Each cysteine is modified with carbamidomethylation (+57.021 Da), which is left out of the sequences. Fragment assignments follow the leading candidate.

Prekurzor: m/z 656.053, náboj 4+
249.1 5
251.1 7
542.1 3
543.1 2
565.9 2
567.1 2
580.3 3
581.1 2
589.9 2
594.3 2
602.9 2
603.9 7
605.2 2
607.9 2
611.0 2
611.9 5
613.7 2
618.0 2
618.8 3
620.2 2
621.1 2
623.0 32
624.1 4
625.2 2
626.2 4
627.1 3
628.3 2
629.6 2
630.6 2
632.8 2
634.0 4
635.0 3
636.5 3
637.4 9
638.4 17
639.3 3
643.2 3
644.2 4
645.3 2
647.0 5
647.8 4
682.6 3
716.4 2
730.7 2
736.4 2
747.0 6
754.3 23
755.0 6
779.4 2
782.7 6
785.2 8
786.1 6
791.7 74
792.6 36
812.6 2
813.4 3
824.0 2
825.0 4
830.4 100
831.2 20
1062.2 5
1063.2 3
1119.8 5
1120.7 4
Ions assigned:
| m/z | ion |
|---|---|
| 249.1 | y2 |
| 251.1 | b2 |
| 623.0 | b11²⁺ |
| 638.4 | y18-H2O³⁺ or y18-NH3³⁺ |
| 754.3 | b21³⁺ |
| 785.2 | y22-H2O³⁺ |
| 791.7 | b22³⁺ |
| 813.4 | y8 |
| 830.4 | b23³⁺ |
Ranking:
#1 LHPESKDDKHGSYENAVHSGALDD (99%)
Mods: none | Calculated monoisotopic mass: 2620.1790 Da | Matched intensity: 55% | Cleavages seen: 6 of 23 | Protein match: T-complex protein 1 subunit alpha (Tcp1, P11983) | Protein positions: 533-556 | Protein's organism: Mus musculus | Residues whose order the peaks leave open: L1-H2, P3-G11, S12-A16, V17-A21

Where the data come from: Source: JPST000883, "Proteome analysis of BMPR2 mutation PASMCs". The sample material stems from Mus musculus. Recorded for this sample: material: pulmonary artery smooth muscle cells; treatment: hypoxia. Proteins were digested with trypsin. For these measurements the instrument was Orbitrap Fusion ETD. MS2 resolution: low (0.5 m/z tolerance).